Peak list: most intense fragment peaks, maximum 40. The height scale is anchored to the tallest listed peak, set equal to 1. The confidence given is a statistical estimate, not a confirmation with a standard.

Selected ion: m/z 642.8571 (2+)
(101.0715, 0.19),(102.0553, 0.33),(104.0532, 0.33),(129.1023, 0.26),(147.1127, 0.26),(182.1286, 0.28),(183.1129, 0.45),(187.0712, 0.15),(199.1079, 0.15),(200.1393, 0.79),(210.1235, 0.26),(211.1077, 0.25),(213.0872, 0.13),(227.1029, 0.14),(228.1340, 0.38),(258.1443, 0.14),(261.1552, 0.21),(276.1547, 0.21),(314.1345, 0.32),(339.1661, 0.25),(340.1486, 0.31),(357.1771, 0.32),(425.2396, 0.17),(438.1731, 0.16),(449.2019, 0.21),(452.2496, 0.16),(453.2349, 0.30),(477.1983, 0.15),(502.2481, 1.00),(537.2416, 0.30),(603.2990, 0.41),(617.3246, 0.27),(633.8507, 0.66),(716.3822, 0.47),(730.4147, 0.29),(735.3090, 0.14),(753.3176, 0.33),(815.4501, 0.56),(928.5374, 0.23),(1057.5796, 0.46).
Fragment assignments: [(147.1127, "y1 +K"), (276.1547, "y2 +E"), (502.2481, "y4 +PE"), (603.2990, "y5 +T"), (716.3822, "y6 +L"), (815.4501, "y7 +V"), (928.5374, "y8 +I"), (1057.5796, "y9 +E"), (228.1340, "b2 +QV"), (357.1771, "b3 +E"), (129.1023, "y1-H2O"), (258.1443, "y2-H2O"), (210.1235, "b2-H2O"), (211.1077, "b2-NH3"), (339.1661, "b3-H2O"), (340.1486, "b3-NH3"), (452.2496, "b4-H2O"), (453.2349, "b4-NH3"), (101.0715, "a1"), (200.1393, "a2"), (633.8507, "precursor-H2O(2+)"), (199.1079, "TP internal"), (227.1029, "PE internal"), (102.0553, "immonium E")]
Call: QVEIVLTPEEK (99%)
Molecular formula: C57H97N13O20
Calculated mass: 1283.6973 Da
Explained intensity: 69%
Cleavages seen: 8 of 10
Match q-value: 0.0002
From protein: formyltetrahydrofolate dehydrogenase (PSYICH_LOCUS9566, A0A9P0CWH4)
Residues: 389-399
Order not fixed by the main ion series: Q1-V2, P8-E9
Probably mixed in: HNDAVSEMGEQIDQLNK, 3+, precursor 643.30. Ions: y2 261.1552, b4 438.1731, b5 537.2416, y5 617.3246, b7 753.3176

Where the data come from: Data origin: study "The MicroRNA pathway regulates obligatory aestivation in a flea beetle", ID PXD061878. In terms of species, the sample is from Psylliodes chrysocephalus. Conditions of this sample: material: whole body, adult females (pool of 4). Proteolysis was carried out with trypsin. Mass spectrometer Q Exactive, fragmentation HCD.